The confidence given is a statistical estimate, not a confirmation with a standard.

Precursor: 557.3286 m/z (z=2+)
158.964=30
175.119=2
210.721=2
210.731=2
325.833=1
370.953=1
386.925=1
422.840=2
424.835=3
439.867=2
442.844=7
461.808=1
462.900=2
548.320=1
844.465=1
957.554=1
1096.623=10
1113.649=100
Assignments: {"175.119": "y1 +R", "844.465": "y8", "957.554": "y9 +I", "548.320": "parent-18^2+", "1113.649": "parent"}
Match: RIASKPQASR, highly likely, 90%
Mods: none; Molecular formula: C46H84N18O14; Precursor mass error: +1.1 ppm; Matched intensity: 62%; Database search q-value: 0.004; Protein: Uncharacterized protein (NVIE_004910, A0A060HM83); Location: 131-140; Species: Nitrososphaera viennensis; Neutral mass: 1112.643 Da; Stretches of unproven order: A3-S9

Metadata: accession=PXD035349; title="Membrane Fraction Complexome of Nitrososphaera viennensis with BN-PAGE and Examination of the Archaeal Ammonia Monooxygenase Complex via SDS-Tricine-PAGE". The sample was obtained from Nitrososphaera viennensis EN76. Proteins were digested with trypsin. Recorded on Q Exactive HF. Where isotope peaks gave a fragment's charge, it was converted to its singly charged m/z.